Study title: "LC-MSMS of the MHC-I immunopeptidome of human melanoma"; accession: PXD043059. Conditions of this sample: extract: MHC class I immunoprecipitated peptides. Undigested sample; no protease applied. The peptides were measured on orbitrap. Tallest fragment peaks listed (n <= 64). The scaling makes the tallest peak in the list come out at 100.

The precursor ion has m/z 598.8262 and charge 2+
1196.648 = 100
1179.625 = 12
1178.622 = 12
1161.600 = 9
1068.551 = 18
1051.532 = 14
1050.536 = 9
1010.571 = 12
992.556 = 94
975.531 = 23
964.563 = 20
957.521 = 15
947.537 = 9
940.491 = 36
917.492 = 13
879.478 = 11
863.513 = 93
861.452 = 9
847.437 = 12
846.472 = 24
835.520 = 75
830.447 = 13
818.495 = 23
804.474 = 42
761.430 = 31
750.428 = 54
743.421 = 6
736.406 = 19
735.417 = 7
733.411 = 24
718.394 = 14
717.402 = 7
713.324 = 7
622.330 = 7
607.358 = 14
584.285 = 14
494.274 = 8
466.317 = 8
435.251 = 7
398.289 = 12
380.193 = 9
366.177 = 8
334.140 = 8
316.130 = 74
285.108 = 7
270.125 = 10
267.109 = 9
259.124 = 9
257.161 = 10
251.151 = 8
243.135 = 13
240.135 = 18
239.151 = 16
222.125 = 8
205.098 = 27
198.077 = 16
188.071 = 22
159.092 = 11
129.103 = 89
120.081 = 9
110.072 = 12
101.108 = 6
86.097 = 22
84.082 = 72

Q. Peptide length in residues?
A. It contains 9 residues.

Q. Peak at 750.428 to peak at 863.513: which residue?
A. Delta = 113.085; match: leucine or isoleucine (L/I) (residue mass 113.084).

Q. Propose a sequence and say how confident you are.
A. KQKVEHIEW (prob. 0.99)

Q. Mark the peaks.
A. 205.098 -> y1 | 334.140 -> y2 | 584.285 -> y4 | 713.324 -> y5 | 940.491 -> y7 | 1068.551 -> y8 | 257.161 -> b2 | 750.428 -> b6 | 863.513 -> b7 | 992.556 -> b8 | 316.130 -> y2-H2O | 1050.536 -> y8-H2O | 1051.532 -> y8-NH3 | 239.151 -> b2-H2O | 240.135 -> b2-NH3 | 466.317 -> b4-H2O | 975.531 -> b8-NH3 | 101.108 -> a1 | 835.520 -> a7 | 964.563 -> a8 | 1196.648 -> prec | 243.135 -> internal-IE | 251.151 -> internal-HI | 267.109 -> internal-EH | 366.177 -> internal-VEH | 380.193 -> internal-EHI | 494.274 -> internal-KVEH | 84.082 -> immonium K-NH3 | 86.097 -> immonium L/I | 110.072 -> immonium H | 159.092 -> immonium W

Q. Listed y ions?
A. y1, y2, y4, y5, y7 and y8.

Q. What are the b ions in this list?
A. b2, b6, b7 and b8.

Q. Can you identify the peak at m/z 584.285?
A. mz=584.285; ion=y4; description=the last 4 residues (HIEW), charge 1+